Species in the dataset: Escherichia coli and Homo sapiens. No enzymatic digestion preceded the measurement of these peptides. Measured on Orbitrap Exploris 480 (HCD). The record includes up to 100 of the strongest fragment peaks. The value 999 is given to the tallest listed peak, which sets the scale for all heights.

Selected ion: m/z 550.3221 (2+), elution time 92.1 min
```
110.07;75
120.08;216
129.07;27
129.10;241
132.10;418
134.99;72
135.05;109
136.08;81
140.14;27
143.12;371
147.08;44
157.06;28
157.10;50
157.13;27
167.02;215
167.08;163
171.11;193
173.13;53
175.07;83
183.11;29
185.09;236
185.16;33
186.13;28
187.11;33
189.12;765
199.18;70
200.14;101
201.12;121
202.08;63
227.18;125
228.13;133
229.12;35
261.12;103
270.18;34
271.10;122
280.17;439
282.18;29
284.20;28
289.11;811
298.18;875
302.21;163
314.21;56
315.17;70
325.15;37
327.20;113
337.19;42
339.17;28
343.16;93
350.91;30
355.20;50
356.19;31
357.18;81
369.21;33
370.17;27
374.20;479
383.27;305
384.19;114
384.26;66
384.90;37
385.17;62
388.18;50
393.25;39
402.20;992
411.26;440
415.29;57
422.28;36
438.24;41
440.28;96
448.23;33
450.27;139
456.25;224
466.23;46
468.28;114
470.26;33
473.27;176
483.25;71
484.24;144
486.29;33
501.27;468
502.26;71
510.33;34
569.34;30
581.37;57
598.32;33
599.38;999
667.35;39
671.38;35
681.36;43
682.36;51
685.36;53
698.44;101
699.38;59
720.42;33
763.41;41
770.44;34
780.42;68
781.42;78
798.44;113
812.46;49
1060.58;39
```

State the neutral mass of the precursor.
1098.630 Da, which is the difference m/z − 1.00728 multiplied by 2.

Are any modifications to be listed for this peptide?
No.

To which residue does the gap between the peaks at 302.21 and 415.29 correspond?
The peaks are 113.08 apart, matching leucine or isoleucine (L/I) with residue mass 113.08.

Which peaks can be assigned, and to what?
132.10,y1 +L
189.12,y2 +G
302.21,y3 +L
415.29,y4 +L
599.38,y6 +PS
698.44,y7 +V
175.07,b2 +SS
289.11,b3 +N
402.20,b4 +L
501.27,b5 +V
598.32,b6 +P
685.36,b7 +S
798.44,b8 +L
171.11,y2-H2O
284.20,y3-H2O
581.37,y6-H2O
157.06,b2-H2O
271.10,b3-H2O
384.19,b4-H2O
483.25,b5-H2O
484.24,b5-NH3
780.42,b8-H2O
781.42,b8-NH3
147.08,a2
261.12,a3
374.20,a4
473.27,a5
770.44,a8
157.10,internal PS-CO
167.08,internal PS-H2O
173.13,internal SL-CO
183.11,internal SL-H2O
185.09,internal PS
199.18,internal LL-CO
200.14,internal NL-CO
201.12,internal SL
202.08,internal SN
227.18,internal LL
228.13,internal NL
280.17,internal PSL-H2O
298.18,internal PSL
314.21,internal SLL
315.17,internal SNL
327.20,internal NLV
411.26,internal PSLL
468.28,internal PSLLG

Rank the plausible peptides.
#1 SSNLVPSLLGL, 99%

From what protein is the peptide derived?
Protein phosphatase methylesterase 1 (PPME1, Q9Y570, Homo sapiens), residues 167 to 177.